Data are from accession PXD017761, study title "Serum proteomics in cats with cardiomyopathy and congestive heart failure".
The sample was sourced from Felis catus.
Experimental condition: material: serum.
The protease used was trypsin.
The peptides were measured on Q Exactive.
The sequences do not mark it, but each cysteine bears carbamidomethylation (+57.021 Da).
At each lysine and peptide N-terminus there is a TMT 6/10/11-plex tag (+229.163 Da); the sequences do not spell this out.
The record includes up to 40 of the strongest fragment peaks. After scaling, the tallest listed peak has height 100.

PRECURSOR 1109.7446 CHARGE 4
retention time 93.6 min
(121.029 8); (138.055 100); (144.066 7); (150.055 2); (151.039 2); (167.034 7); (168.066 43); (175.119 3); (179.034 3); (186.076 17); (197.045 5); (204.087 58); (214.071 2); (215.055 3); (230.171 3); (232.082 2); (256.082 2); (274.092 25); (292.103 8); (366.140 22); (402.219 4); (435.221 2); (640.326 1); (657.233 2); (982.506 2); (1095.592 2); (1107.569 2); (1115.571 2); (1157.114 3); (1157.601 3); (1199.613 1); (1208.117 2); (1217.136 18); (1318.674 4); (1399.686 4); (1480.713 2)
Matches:
1) GDTHTQILEGLGFN(+2204.77)LTER with an M+1 precursor | probable
Calculated monoisotopic mass: 4433.9317 Da | Matched intensity: 87% | Protein match: Serpin domain-containing protein (SERPINA4, A0ABI7Y024) | Position in protein: 161-178 | Observed mass: 4434.949 Da (M+1 peak) | Order not shown by the fragments: G1-D2, T3-H4, T5-Q6, E9-E17
Interpreted peaks: y1 at 175.119; b2 at 402.219; b4 at 640.326; b6 2+ at 435.221; b8 at 1095.592; HexNAc fragment at 138.055; HexNAc fragment at 144.066; HexNAc-2H2O at 168.066; HexNAc-H2O at 186.076; HexNAc at 204.087; NeuAc-H2O at 274.092; NeuAc at 292.103; HexHexNAc at 366.140; HexHexNAcNeuAc at 657.233; Y1 2+ at 1217.136; Y2 2+ at 1318.674; Y3 2+ at 1399.686; Y4 2+ at 1480.713; cleaved tag at 230.171